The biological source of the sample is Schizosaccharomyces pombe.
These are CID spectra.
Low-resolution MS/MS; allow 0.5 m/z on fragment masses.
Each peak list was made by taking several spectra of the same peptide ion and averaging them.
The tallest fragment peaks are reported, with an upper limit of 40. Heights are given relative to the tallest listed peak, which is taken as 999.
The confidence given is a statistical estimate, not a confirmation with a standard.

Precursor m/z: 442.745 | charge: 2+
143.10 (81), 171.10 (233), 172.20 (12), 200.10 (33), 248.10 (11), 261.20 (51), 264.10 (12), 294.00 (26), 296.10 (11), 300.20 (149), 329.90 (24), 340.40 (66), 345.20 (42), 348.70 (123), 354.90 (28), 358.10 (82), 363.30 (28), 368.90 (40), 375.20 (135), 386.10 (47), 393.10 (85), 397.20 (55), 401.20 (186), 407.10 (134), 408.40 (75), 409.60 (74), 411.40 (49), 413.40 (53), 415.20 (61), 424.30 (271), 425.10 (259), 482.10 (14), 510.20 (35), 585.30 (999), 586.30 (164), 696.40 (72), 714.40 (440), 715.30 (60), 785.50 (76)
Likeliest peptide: VAEPINNK
Confidence in the match: 0.99
PTMs: none
Assigned peaks:
y5 585.30
y6 714.40
b2 171.10
y5+i 586.30
b3 300.20
y3 375.20
y6-H2O^2 348.70
y7^2 393.10
y3-NH3 or y6^2 358.10
a2 143.10
y7 785.50
y6-H2O 696.40
y6+i 715.30
b4 397.20
y2 261.20
b5 510.20